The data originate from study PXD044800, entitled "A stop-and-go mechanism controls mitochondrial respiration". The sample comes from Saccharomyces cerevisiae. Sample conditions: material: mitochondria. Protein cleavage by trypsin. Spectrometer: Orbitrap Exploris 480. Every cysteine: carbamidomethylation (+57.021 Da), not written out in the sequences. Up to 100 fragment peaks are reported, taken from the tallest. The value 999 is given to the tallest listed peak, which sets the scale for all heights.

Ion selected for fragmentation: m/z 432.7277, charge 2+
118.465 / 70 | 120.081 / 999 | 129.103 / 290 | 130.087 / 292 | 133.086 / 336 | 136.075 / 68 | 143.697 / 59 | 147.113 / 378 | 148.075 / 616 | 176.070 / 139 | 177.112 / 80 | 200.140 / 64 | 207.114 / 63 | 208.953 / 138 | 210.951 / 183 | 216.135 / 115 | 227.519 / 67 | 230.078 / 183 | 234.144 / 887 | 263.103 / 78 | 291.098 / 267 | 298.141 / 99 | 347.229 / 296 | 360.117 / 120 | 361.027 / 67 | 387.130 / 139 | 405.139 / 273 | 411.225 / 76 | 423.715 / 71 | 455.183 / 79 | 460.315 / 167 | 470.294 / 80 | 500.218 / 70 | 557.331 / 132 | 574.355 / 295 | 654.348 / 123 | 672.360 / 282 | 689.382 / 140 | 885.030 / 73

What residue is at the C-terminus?
Lysine, K.

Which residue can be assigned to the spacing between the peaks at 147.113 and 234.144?
The separation is 87.031, consistent with serine (S) at residue mass 87.032.

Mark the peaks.
120.081 [imm. F] | 129.103 [y1-H2O] | 130.087 [y1-NH3] | 147.113 [y1] | 148.075 [a1] | 176.070 [b1] | 216.135 [y2-H2O] | 230.078 [int. DN] | 234.144 [y2] | 263.103 [a2] | 291.098 [b2] | 347.229 [y3] | 387.130 [b3-H2O] | 405.139 [b3] | 460.315 [y4] | 500.218 [b4-H2O] | 557.331 [y5-NH3] | 574.355 [y5] | 672.360 [y6-NH3] | 689.382 [y6]

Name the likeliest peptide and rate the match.
[+27.9949]-FDNLLSK - 90%